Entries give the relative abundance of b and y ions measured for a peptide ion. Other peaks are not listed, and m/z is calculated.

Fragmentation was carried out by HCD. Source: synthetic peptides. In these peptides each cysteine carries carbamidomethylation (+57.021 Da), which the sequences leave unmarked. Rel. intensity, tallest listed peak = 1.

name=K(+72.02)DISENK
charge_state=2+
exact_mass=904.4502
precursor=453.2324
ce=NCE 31
#peak_mz	I(rel)	Ion
147.113	0.328	y1
261.156	0.762	y2
295.661	0.006	y5++
316.150	1.000	b2
390.198	0.190	y3
429.234	0.387	b3
477.230	0.746	y4
516.266	0.085	b4
590.314	0.788	y5
645.309	0.049	b5
705.341	0.862	y6
759.352	0.020	b6
END

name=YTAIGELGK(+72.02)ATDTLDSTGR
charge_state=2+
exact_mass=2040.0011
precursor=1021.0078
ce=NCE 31
#peak_mz	I(rel)	Ion
175.119	0.345	y1
232.140	0.169	y2
265.118	0.073	b2
333.188	0.119	y3
336.155	0.385	b3
420.220	0.339	y4
449.239	0.094	b4
503.266	0.017	b9++
506.261	0.183	b5
535.247	0.262	y5
538.785	0.011	b10++
589.309	0.035	b11++
618.807	0.015	y11++
635.304	0.219	b6
647.318	0.090	y12++
648.331	0.204	y6
748.388	0.051	b7
749.379	0.266	y7
768.381	0.016	y14++
796.892	0.028	y15++
805.409	0.099	b8
853.434	0.080	y16++
864.406	0.187	y8
888.952	0.066	y17++
905.441	0.033	b17++
939.476	0.043	y18++
965.453	0.711	y9
1005.525	0.045	b9
1036.491	1.000	y10
1076.562	0.040	b10
1236.607	0.244	y11
1292.637	0.035	b12
1293.628	0.945	y12
1406.712	0.532	y13
1535.755	0.117	y14
1592.776	0.426	y15
END

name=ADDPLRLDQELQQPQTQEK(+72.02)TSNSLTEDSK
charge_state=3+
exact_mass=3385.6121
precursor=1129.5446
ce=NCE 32
#peak_mz	I(rel)	Ion
147.113	0.066	y1
187.071	0.019	b2
234.145	0.274	y2
302.098	0.063	b3
349.172	0.087	y3
399.151	0.026	b4
478.214	0.103	y4
512.757	0.011	b9++
577.278	0.166	b10++
579.262	0.357	y5
633.820	0.118	b11++
668.336	0.014	b6
692.346	0.056	y6
697.849	0.095	b12++
761.878	0.227	b13++
779.378	0.105	y7
781.420	0.053	b7
820.386	0.010	y14++
874.434	0.078	b15++
893.421	0.144	y8
896.447	0.046	b8
924.958	0.031	b16++
932.942	1.000	y16++
980.453	0.039	y9
988.987	0.096	b17++
996.971	0.083	y17++
1024.506	0.155	b9
1053.509	0.084	b18++
1061.001	0.092	y18++
1081.501	0.386	y10
1117.543	0.018	y19++
1153.548	0.293	b10
1153.567	0.293	b19++
1266.632	0.282	b11
1281.617	0.091	y11
1303.607	0.009	y22++
1394.691	0.297	b12
1410.659	0.076	y12
1438.199	0.024	y24++
1494.741	0.041	y25++
1522.750	0.328	b13
1864.877	0.095	y16
1976.967	0.044	b17
1992.936	0.052	y17
END

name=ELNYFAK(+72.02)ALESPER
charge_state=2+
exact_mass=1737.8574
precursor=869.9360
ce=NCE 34
#peak_mz	I(rel)	Ion
175.119	0.193	y1
243.134	0.143	b2
304.162	0.014	y2
357.177	0.248	b3
401.209	0.188	y7++
401.214	0.188	y3
488.246	0.542	y4
501.267	0.014	y8++
520.240	0.063	b4
536.785	0.006	y9++
617.289	0.268	y5
667.309	0.010	b5
730.373	0.344	y6
738.346	0.018	b6
801.410	0.688	y7
938.462	0.015	b7
1001.526	0.554	y8
1009.499	0.014	b8
1072.563	1.000	y9
1219.632	0.801	y10
1382.695	0.254	y11
1496.738	0.138	y12
END

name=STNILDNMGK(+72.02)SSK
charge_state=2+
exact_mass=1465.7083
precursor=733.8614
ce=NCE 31
#peak_mz	I(rel)	Ion
147.113	0.266	y1
189.087	0.181	b2
234.145	0.209	y2
303.130	0.546	b3
321.177	0.173	y3
412.203	0.004	y7++
416.214	0.257	b4
521.293	0.052	y4
529.298	0.003	b5
578.314	0.205	y5
617.293	0.041	b11++
639.822	0.013	y11++
644.325	0.032	b6
709.355	0.146	y6
823.398	0.203	y7
938.425	0.506	y8
946.430	0.033	b9
1051.509	1.000	y9
1146.546	0.020	b10
1164.593	0.161	y10
1278.636	0.158	y11
END

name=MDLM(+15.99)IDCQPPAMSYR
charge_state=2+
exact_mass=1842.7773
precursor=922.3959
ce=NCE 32
#peak_mz	I(rel)	Ion
175.119	0.240	y1
247.075	0.144	b2
338.182	0.086	y2
360.159	0.390	b3
425.214	0.264	y3
475.232	0.029	y8++
507.194	0.386	b4
556.255	0.098	y4
620.278	0.061	b5
724.345	0.143	y6
735.305	0.135	b6
821.397	1.000	y7
856.876	0.026	y14++
949.456	0.147	y8
END

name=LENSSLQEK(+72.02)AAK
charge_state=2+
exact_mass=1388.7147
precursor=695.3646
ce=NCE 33
#peak_mz	I(rel)	Ion
147.113	0.395	y1
218.150	0.287	y2
243.134	0.936	b2
289.187	0.345	y3
357.177	0.180	b3
444.209	0.082	b4
489.303	0.498	y4
618.346	0.479	y5
644.325	0.080	b6
746.404	0.546	y6
859.488	0.720	y7
901.426	0.073	b8
946.520	0.854	y8
1033.552	0.642	y9
1101.542	0.126	b9
1147.595	1.000	y10
1172.579	0.075	b10
1276.638	0.206	y11
END